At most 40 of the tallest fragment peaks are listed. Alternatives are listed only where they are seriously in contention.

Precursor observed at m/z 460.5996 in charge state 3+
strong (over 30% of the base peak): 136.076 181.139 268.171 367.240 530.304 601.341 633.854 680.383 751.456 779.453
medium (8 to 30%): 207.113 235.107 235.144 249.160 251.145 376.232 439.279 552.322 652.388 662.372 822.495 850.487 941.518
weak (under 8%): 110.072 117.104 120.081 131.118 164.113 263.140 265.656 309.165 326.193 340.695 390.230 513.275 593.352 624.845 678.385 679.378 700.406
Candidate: LYR[Label:13C(6)]PGSVAYVSR[Label:13C(6)]
Reliability: 0.99
Other candidates: none in contention
Modified residues: a heavy SILAC label on R3 and a heavy SILAC label on R12 | Elemental formula: C50[13C]12H98N18O17 | Monoisotopic mass: 1378.7760 Da | Mass error: +0.7 ppm | Matched intensity: 92% | Protein match: ATP-citrate synthase (ACLY, P53396) | Protein positions: 651-662 | Precursor neutral mass: 1378.777 Da | Stretches of unproven order: P4-G5
Fragment assignments: 181.14: y1; 268.17: y2; 367.24: y3; 530.30: y4; 265.66: y4++; 601.34: y5; 700.41: y6; 941.52: y9; 552.32: y10++; 633.85: y11++; 439.28: b3; 593.35: b5; 680.38: b6; 340.70: b6++; 779.45: b7; 390.23: b7++; 850.49: b8; 164.11: y1-NH3; 251.15: y2-NH3; 513.28: y4-NH3; 624.85: y11-H2O++; 662.37: b6-H2O; 249.16: a2; 652.39: a6; 751.46: a7; 822.50: a8; 207.11: AY-CO internal; 235.11: AY internal; 235.14: YV-CO internal; 263.14: YV internal; 326.19: YR[Label:13C(6)] internal; 136.08: imm Y

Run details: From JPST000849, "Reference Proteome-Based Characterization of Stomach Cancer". Species: Homo sapiens. Sample details: strain: SNU-1; material: cells; health: stomach cancer; fraction: fraction 7. Peptides were generated by digestion with trypsin. The measurements used Q Exactive as the mass spectrometer and HCD for fragmentation.